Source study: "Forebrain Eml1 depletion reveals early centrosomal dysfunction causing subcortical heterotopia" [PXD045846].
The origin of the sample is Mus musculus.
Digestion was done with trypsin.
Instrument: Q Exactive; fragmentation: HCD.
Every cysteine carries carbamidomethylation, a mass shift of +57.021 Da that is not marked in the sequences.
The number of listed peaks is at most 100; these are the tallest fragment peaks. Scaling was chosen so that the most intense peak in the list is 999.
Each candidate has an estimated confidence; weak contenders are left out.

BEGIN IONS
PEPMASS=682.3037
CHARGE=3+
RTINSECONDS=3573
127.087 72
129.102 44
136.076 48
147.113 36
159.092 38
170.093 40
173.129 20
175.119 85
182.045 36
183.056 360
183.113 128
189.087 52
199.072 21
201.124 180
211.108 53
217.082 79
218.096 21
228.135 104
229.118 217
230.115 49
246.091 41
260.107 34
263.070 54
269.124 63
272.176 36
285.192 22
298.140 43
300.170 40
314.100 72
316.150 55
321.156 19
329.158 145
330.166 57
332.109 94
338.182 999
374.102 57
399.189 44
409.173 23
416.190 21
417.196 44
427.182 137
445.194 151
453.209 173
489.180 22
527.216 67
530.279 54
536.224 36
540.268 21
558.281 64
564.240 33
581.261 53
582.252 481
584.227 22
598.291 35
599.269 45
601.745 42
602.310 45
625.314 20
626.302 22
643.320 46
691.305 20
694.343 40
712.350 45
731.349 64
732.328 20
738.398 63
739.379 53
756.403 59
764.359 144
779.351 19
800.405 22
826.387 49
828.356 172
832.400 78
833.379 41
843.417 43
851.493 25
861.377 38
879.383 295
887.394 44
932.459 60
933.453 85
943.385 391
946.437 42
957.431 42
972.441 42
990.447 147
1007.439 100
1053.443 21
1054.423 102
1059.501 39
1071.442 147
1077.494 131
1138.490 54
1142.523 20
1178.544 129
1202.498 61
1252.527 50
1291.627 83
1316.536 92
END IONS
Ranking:
- LDSELK(carb)NMQDM(ox)VEDYR	strong
Elemental formula: C83H133N23O33S2
Monoisotopic mass: 2043.8878 Da
Error: +0.7 ppm
Matched intensity: 63%
Observed mass: 2043.889 Da
Peak annotations: 136.08 [immonium Y] | 175.12 [y1] | 189.09 [int(SE-CO)] | 199.07 [int(SE-H2O)] | 201.12 [a2] | 211.11 [b2-H2O] | 217.08 [int(SE)] | 218.10 [int(NM-CO)] | 229.12 [b2] | 246.09 [int(NM)] | 260.11 [int(MQ)] | 263.07 [int(DM(ox))] | 285.19 [int(LK(carb))] | 298.14 [b3-H2O] | 314.10 [int(DSE-H2O)] | 316.15 [b3] | 321.16 [y2-NH3] | 330.17 [int(SEL)] | 332.11 [int(DSE)] | 338.18 [y2] | 417.20 [a4] | 427.18 [b4-H2O] | 445.19 [b4] | 453.21 [y3] | 489.18 [int(NMQD)] | 527.22 [y8-H2O++] | 530.28 [a5] | 536.22 [y8++] | 540.27 [b5-H2O] | 558.28 [b5] | 564.24 [y4-H2O] | 582.25 [y4] | 601.75 [y9++] | 712.35 [b6-NH3] | 732.33 [b12++] | 764.36 [y6-CH4SO] | 826.39 [b7-NH3] | 828.36 [y6] | 843.42 [b7] | 879.38 [y7-CH4SO] | 943.39 [y7] | 957.43 [b8-NH3] | 1007.44 [y8-CH4SO] | 1054.42 [y8-NH3] | 1071.44 [y8] | 1138.49 [y9-CH4SO] | 1252.53 [y10-CH4SO] | 1316.54 [y10]